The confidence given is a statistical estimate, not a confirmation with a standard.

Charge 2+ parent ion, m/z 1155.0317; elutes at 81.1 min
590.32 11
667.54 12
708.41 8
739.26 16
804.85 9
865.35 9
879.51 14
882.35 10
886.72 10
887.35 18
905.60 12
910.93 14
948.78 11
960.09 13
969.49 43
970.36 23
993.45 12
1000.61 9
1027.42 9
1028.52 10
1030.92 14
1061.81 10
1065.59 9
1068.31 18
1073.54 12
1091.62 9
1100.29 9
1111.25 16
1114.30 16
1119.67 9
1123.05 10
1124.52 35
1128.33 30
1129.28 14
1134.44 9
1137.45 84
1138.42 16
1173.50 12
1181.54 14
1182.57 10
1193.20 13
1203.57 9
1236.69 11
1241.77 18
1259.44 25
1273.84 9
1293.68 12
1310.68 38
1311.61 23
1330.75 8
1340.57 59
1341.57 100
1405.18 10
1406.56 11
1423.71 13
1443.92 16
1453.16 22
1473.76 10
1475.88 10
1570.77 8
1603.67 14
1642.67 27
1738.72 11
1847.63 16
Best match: [Gln->pyro-Glu]-QGDAAEIAFIELVDFDENMAK (90%)
Chemical formula: C102H153N23O36S
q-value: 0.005
Observed mass: 2308.049 Da
Order not shown by the fragments: Q1-A8, D14-K21
Matched peaks: 1340.57 (b_13); 969.49 (y_8); 1310.68 (y_11); 1128.33 (b_11); 1311.61 (y_11 iso1); 970.36 (y_8 iso1); 1068.31 (y_9); 739.26 (b_8); 1129.28 (b_11 iso1); 1181.54 (y_10); 1423.71 (y_12); 1406.56 (y_12-NH3); 1182.57 (y_10 iso1); 1570.77 (y_13)

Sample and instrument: Digested with trypsin. Instrument used: LTQ Orbitrap Velos. Fragmentation used: CID. Fragment tolerance: 0.5 m/z.